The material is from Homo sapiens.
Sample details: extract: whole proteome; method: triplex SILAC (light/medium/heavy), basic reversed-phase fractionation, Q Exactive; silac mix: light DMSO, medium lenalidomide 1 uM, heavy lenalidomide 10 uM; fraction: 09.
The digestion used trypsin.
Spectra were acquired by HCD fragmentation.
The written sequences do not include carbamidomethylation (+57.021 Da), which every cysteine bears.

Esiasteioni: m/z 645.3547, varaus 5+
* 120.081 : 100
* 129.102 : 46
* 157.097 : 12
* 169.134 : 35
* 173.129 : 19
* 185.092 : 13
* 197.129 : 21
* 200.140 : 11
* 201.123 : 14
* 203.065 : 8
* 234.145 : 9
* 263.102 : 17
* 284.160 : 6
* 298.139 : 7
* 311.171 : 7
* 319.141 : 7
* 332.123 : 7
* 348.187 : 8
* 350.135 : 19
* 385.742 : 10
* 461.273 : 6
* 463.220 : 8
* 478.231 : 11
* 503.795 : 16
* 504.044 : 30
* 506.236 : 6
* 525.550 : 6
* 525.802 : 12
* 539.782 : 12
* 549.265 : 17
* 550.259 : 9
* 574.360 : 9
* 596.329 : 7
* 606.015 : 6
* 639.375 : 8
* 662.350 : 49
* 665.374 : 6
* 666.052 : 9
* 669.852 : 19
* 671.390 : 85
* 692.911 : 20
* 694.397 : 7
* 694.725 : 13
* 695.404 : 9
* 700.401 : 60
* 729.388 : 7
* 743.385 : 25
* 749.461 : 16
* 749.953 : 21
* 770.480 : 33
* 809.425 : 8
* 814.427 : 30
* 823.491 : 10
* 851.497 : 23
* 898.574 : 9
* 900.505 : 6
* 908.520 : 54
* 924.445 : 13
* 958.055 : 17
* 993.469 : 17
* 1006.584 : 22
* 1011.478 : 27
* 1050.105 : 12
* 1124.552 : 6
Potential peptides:
1. AKYDAIFDSLSPVNGFLSGDKVKPVLLNSK, probability 99%
PTMs: none; Monoisotopic mass: 3221.7336 Da; Error: +1.1 ppm; Intensity explained: 76%; Bond coverage: 20 of 29; Measured neutral mass: 3221.737 Da; Order not shown by the fragments: A1-K2, Y3-D4, G15-F16, S18-V22, P24-V25, S29-K30
Fragment assignments: 234.145 y2, 348.187 y3, 461.273 y4, 574.360 y5, 770.480 y7, 385.742 y7^2, 898.574 y8, 692.911 y13^2, 749.461 y14^2, 851.497 y16^2, 908.520 y17^2, 606.015 y17^3, 958.055 y18^2, 1006.584 y19^2, 671.390 y19^3, 1050.105 y20^2, 700.401 y20^3, 200.140 b2, 478.231 b4, 549.265 b5, 662.350 b6, 809.425 b7, 924.445 b8, 1011.478 b9, 506.236 b9^2, 1124.552 b10, 129.102 y1-H2O, 993.469 b9-H2O, 157.097 int SP-CO, 169.134 int PV-CO, 173.129 int SL-CO, 185.092 int SP, 197.129 int PV, 201.123 int SL, 203.065 int DS, 263.102 int FD, 284.160 int SPV, 311.171 int PVN, 319.141 int NGF, 350.135 int YDA, 463.220 int YDAI, 120.081 F immonium